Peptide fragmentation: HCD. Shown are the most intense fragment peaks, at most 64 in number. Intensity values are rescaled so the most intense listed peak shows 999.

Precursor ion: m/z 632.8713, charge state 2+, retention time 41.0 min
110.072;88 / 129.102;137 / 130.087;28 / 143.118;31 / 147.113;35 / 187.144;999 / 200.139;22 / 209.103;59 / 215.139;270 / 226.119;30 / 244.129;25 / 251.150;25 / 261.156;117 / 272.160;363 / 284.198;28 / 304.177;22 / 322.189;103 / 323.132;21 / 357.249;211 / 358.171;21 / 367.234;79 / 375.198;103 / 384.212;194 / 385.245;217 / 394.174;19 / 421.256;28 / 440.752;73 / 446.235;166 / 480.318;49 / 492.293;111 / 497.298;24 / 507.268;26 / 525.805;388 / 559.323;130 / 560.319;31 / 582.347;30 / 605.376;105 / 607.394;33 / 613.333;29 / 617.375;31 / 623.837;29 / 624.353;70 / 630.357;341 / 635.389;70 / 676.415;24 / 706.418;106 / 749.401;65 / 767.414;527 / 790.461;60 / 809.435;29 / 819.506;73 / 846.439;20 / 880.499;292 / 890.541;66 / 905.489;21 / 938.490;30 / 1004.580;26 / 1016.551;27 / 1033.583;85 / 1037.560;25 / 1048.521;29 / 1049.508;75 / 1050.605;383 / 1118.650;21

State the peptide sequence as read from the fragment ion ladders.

Neutral mass 1263.728 Da (precursor m/z 632.8713, 2+).

For the y series, read from the C-terminus and start from water plus a proton (19.018):
y1 147.113: +128.095 = K
y2 261.156: +114.043 = N
y3 375.198: +114.042 = N
y4 446.235: +71.037 = A
y5 559.323: +113.088 = L/I
y6 630.357: +71.034 = A
y7 767.414: +137.057 = H
y8 880.499: +113.085 = L/I
y10 1050.605: +170.106 = a gap consistent with A + V, or G + L/I
The gap from the last y ion to the whole peptide (MH+) is 214.13, which corresponds to a gap consistent with L/I + T

b series read N-terminus first; origin at a proton (1.007):
b2 215.139: +214.132 = a gap consistent with L/I + T
b3 272.160: +57.021 = G
b4 385.245: +113.085 = L/I
b6 635.389: +250.144 = a gap consistent with H + L/I
b7 706.418: +71.029 = A
b8 819.506: +113.088 = L/I
b9 890.541: +71.035 = A
b10 1004.580: +114.039 = N
Subtracting water and the last b ion from MH+: 242.14 = a gap consistent with E + L/I, or K + N

Combined: [214.132 Da]GLLHALANNK. These steps give only the mass of each gap. I and L are not distinguished.

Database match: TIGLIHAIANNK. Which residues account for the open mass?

TI weighs 214.132, for the gap of 214.132.
The whole peptide comes to 1263.730 Da, against 1263.728 measured.

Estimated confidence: secure
Peaks accounted for:
* 110.072 = immonium H
* 129.102 = y1-H2O
* 130.087 = y1-NH3
* 147.113 = y1
* 187.144 = a2
* 209.103 = int. HA
* 215.139 = b2
* 244.129 = y2-NH3
* 251.150 = int. IH
* 261.156 = y2
* 272.160 = b3
* 284.198 = int. IGL
* 322.189 = int. IHA
* 357.249 = a4
* 358.171 = y3-NH3
* 367.234 = b4-H2O
* 375.198 = y3
* 384.212 = y7^2+
* 385.245 = b4
* 421.256 = int. GLIH
* 440.752 = y8^2+
* 446.235 = y4
* 480.318 = b5-H2O
* 497.298 = y9^2+
* 525.805 = y10^2+
* 559.323 = y5
* 582.347 = y11^2+
* 607.394 = a6
* 613.333 = y6-NH3
* 617.375 = b6-H2O
* 624.353 = p-NH3^2+
* 630.357 = y6
* 635.389 = b6
* 706.418 = b7
* 767.414 = y7
* 819.506 = b8
* 880.499 = y8
* 890.541 = b9
* 1004.580 = b10
* 1033.583 = y10-NH3
* 1050.605 = y10